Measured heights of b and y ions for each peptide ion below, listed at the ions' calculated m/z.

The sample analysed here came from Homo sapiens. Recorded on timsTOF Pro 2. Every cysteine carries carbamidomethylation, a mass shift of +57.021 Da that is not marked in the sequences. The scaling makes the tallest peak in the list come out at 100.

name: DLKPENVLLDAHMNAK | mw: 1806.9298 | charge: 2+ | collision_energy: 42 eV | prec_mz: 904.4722
#MZ|I %|annotation
697.352|84|b6
786.356|56|y7
796.420|66|b7
909.504|100|b8
1137.615|60|b10
1208.652|65|b11
1451.731|61|y13

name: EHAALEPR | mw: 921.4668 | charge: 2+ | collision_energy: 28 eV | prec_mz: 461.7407
#MZ|I %|annotation
267.109|32|b2
272.172|35|y2
338.146|35|b3
401.214|28|y3
409.183|18|b4
514.298|49|y4
522.267|26|b5
585.336|45|y5
651.310|20|b6
656.373|100|y6
748.362|16|b7
793.432|11|y7

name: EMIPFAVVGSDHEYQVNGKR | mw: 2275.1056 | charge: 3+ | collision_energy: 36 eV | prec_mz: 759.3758
#MZ|I %|annotation
261.090|48|b2
374.174|50|b3
565.789|57|y9^2+
701.405|7|y6
744.863|21|y13^2+
794.397|55|y14^2+
829.916|40|y15^2+
903.450|46|y16^2+
951.977|100|y17^2+
993.511|20|y8
1008.518|44|y18^2+

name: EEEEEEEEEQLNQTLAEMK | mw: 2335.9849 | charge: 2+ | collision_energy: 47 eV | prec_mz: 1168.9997
#MZ|I %|annotation
478.233|78|y4
692.365|32|y6
775.263|49|b6
1047.550|100|y9
1175.609|35|y10
1304.651|55|y11
1433.694|28|y12

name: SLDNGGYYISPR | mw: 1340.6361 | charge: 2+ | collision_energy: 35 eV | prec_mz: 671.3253
#MZ|I %|annotation
359.204|100|y3
430.193|59|b4
472.288|99|y4
487.215|43|b5
635.351|57|y5
798.414|62|y6
855.436|80|y7
912.457|73|y8
1026.500|31|y9
1141.527|65|y10

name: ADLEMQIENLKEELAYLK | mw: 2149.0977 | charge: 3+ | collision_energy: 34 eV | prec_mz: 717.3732
#MZ|I %|annotation
423.260|37|y3
429.198|25|b4
553.826|74|y9^2+
560.238|46|b5
610.848|52|y10^2+
643.326|85|b11^2+
731.911|66|y12^2+
736.424|54|y6
795.940|40|y13^2+
801.381|37|b7
861.461|56|y14^2+
864.430|40|b15^2+
865.467|40|y7
925.982|48|y15^2+
982.524|100|y16^2+
1040.038|10|y17^2+
1349.731|62|y11

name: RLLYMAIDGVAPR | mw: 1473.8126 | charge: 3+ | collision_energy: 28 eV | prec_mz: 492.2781
#MZ|I %|annotation
270.192|33|b2
343.209|41|y3
383.277|46|b3
442.277|47|y4
499.299|51|y5
546.340|55|b4
614.326|100|y6
677.380|94|b5
727.410|54|y7
748.417|75|b6
798.447|10|y8
861.502|30|b7
976.528|39|b8
1033.550|41|b9

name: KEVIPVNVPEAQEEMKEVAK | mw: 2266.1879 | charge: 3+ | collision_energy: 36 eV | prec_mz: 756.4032
#MZ|I %|annotation
258.145|45|b2
357.213|46|b3
390.734|48|b7^2+
440.269|28|b8^2+
446.261|30|y4
470.297|85|b4
546.274|66|y9^2+
567.350|40|b5
574.356|66|y5
666.419|33|b6
694.840|40|y12^2+
705.396|45|y6
717.385|48|b13^2+
744.374|43|y13^2+
780.461|28|b7
781.907|36|b14^2+
834.439|26|y7
879.530|21|b8
899.456|100|y16^2+
955.998|44|y17^2+
963.482|57|y8
1005.532|55|y18^2+
1061.048|58|b19^2+
1070.054|30|y19^2+
1091.540|49|y9
1105.625|40|b10
1162.577|28|y10
1291.620|22|y11
1388.673|38|y12

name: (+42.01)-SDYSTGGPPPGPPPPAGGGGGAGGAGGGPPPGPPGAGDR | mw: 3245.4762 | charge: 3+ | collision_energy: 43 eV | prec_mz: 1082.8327
#MZ|I %|annotation
460.733|74|y10^2+
509.259|69|y11^2+
710.263|42|b7
726.353|38|y8
836.893|89|y22^2+
904.368|49|b9
920.458|40|y10
1017.511|60|y11
1046.501|48|y27^2+
1095.028|100|y28^2+
1269.118|22|y32^2+
1615.757|5|y21

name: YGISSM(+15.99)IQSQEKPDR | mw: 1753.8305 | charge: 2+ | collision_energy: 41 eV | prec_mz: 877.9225
#MZ|I %|annotation
221.092|35|b2
387.199|70|y3
515.294|51|y4
768.360|100|b7
859.427|28|y7
1111.509|35|b10
1247.605|65|y10
1580.726|5|b14

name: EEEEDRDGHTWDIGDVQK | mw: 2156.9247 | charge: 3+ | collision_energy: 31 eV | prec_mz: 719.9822
#MZ|I %|annotation
374.240|48|y3
489.267|40|y4
549.210|51|b9^2+
599.734|100|b10^2+
659.372|58|y6
750.287|66|b12^2+
774.399|47|y7
821.384|65|y14^2+
892.853|59|b15^2+
903.333|86|b7
950.427|59|y16^2+
960.479|33|y8
1006.417|36|b17^2+
1061.526|50|y9
1097.413|38|b9

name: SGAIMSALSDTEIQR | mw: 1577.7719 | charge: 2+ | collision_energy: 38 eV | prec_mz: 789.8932
#MZ|I %|annotation
216.098|64|b3
303.178|33|y2
329.182|91|b4
460.222|40|b5
545.304|31|y4
547.254|26|b6
618.292|17|b7
646.352|28|y5
731.376|15|b8
761.379|26|y6
848.411|100|y7
961.495|38|y8
1032.532|32|y9
1119.564|39|y10
1163.525|22|b12
1250.604|39|y11
1363.689|10|y12